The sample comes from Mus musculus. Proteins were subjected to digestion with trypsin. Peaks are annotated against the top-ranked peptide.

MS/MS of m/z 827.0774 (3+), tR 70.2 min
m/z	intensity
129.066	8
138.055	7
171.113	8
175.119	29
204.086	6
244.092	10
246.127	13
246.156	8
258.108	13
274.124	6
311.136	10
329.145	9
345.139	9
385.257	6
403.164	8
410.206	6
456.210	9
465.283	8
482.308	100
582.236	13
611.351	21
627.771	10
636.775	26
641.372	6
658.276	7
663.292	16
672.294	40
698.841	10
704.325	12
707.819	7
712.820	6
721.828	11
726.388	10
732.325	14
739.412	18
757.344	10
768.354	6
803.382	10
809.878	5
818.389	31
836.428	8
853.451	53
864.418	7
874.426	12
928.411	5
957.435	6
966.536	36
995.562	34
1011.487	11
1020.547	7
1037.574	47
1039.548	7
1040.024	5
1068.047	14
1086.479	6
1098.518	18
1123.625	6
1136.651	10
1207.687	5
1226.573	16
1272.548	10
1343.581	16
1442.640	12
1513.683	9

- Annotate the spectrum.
  482.308 is y4+, 853.451 is y7+, 1037.574 is y9+, 672.294 is b14++, 966.536 is y8+, 175.119 is y1+, 636.775 is b13++, 611.351 is y5+, 739.412 is y6+, 663.292 is b14-H2O++, 1343.581 is b14+, 732.325 is b8+, 1068.047 is y20++, 258.108 is internal QE, 1442.640 is b15+, 721.828 is b15++, 627.771 is b13-H2O++, 244.092 is b3+, 757.344 is b16++, 1136.651 is y10+, 1272.548 is b13+, 345.139 is b4+, 1513.683 is b16+, 836.428 is y7-NH3+, 465.283 is y4-NH3+, 129.066 is b2+, 171.113 is internal AV, 1020.547 is y9-NH3+, 385.257 is y3+, 712.820 is b15-H2O++, 1086.479 is b11+, 957.435 is b10+, 1207.687 is y11+

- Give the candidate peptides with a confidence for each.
  AGDTGSSRPQEGEAVALNQEPPIR
Estimated probability: 99%